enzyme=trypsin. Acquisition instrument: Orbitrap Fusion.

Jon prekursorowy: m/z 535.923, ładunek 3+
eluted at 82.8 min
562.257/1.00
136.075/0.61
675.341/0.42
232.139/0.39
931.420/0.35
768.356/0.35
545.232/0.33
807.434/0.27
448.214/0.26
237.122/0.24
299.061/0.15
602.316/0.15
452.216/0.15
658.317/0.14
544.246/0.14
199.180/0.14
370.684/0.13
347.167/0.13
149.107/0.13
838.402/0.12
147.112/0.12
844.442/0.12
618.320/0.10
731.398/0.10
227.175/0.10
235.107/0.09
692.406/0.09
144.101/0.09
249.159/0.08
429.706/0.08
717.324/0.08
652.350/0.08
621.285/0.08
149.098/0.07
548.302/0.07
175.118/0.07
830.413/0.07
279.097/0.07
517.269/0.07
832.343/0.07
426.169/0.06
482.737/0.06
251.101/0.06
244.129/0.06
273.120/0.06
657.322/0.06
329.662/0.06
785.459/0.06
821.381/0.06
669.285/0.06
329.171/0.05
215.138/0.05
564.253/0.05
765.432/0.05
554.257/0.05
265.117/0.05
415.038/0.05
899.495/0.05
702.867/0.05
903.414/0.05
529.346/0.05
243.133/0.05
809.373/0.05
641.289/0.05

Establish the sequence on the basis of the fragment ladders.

A precursor at m/z 535.923 with charge 3+ means a neutral mass of 1604.747 Da.

y series, read from the C-terminus, beginning at water plus a proton (19.018):
y1 175.118: +156.100 = R
y2 232.139: +57.021 = G
y3 347.167: +115.028 = D
y4 448.214: +101.047 = T
y5 562.257: +114.043 = N
y6 675.341: +113.084 = L/I
y7 838.402: +163.061 = Y
From the final y ion to the full peptide (MH+): 767.35 = a gap (residues unknown)

b ladder from the N-terminus, baseline proton = 1.007:
b ion 621.285: +620.278 = a gap (residues unknown)
b ion 768.356: +147.071 = F
b ion 931.420: +163.064 = Y

So far the sequence reads <gap 620.278>FYLNTDGR, with masses in place of the unread parts. Leu and Ile weigh the same, so both are written L.

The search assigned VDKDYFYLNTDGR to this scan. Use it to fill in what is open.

VDKDY accounts for the 620.278 gap (calc. 620.281).
Peptide mass: 1604.747 Da (calculated).

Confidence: 99%
Fragment matches: imm(Y) (136.075), y1 (175.118), y2 (232.139), int(DK) (244.129), int(DY-CO) (251.101), y5-NH3²⁺ (273.120), int(DY) (279.097), y6-H2O²⁺ (329.171), y6-NH3²⁺ (329.662), y3 (347.167), y4 (448.214), y5-H2O (544.246), y5-NH3 (545.232), int(KDYF) (554.257), y5 (562.257), b5 (621.285), y6-NH3 (658.317), y6 (675.341), b6 (768.356), y7-NH3 (821.381), y7 (838.402), b7 (931.420)